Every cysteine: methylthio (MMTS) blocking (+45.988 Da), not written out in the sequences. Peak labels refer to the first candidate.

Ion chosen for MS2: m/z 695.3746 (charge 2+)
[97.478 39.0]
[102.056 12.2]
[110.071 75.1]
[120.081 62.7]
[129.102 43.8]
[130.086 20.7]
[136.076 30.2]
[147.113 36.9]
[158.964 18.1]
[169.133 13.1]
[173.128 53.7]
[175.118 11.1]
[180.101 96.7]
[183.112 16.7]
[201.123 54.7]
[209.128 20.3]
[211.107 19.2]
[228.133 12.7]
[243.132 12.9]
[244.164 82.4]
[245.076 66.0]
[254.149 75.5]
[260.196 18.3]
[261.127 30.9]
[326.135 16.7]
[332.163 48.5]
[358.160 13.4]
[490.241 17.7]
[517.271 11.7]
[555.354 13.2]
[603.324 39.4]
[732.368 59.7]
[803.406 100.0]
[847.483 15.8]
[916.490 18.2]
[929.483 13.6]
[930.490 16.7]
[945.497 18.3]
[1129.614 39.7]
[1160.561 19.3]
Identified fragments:
* 244.164 = y2
* 120.081 = Imm-F
* 332.163 = b3
* 129.102 = y1-H2O
* 1129.614 = y10
* 147.113 = y1
* 261.127 = b2
* 130.086 = y1-NH3
* 945.497 = y8
* 555.354 = y5
* 102.056 = Imm-E
Proposed peptides:
* IM[+15.9949]ALFENPTIPK: 0.99
Formula: C64H104N14O18S | Monoisotopic mass: 1388.7374 Da | Mass error: -2.0 ppm | Matched intensity: 30% | Protein: Protein THP3 (THP3, Q12049) | Species: Saccharomyces cerevisiae

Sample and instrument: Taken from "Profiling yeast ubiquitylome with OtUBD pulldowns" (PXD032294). This sample is of Saccharomyces cerevisiae origin. Sample conditions: material: whole cell lysate, affinity pulldown eluate; medium: YPD; time: mid-exponential phase. Peptides were produced with trypsin as the protease. The experiment used Q Exactive as its mass spectrometer.